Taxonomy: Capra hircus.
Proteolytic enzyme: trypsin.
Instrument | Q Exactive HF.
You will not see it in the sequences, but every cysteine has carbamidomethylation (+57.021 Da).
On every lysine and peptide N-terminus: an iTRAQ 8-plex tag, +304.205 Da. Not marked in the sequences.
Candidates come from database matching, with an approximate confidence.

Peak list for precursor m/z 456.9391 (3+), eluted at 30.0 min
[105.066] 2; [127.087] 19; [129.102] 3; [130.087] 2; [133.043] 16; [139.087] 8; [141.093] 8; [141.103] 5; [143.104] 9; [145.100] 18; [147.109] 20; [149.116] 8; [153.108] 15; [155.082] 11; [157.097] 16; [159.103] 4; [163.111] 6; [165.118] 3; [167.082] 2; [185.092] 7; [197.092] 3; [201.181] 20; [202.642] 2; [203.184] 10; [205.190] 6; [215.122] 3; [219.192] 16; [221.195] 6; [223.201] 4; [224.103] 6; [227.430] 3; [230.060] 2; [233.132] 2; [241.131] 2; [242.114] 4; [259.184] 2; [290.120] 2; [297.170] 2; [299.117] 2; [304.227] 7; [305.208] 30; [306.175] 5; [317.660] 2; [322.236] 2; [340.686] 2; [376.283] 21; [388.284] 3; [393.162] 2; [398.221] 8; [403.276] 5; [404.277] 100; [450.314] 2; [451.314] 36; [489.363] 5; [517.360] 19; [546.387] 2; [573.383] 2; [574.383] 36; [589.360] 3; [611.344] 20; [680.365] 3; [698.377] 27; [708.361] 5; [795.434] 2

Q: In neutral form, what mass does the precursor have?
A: 1367.795 Da, calculated as (m/z − 1.00728) × 3.

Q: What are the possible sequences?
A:
- VLGPSCK [secure]

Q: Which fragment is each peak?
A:
  404.277 b1
  451.314 y1
  574.383 b3
  305.208 cleaved tag
  698.377 y3
  376.283 a1
  611.344 y2
  517.360 b2
  127.087 int(GP-CO)
  157.097 int(PS-CO)
  133.043 immonium C(cam)
  155.082 int(GP)
  398.221 y4++
  185.092 int(PS)
  224.103 int(GPS-H2O)
  489.363 a2
  306.175 y2++
  242.114 int(GPS)
  680.365 y3-H2O
  167.082 int(PS-H2O)
  546.387 a3
  340.686 y3-H2O++
  795.434 y4

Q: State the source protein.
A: Class II aldolase/adducin N-terminal domain-containing protein (A0A8C2RY80), residues 281 to 287 (not unique: other genes encoding it, 2).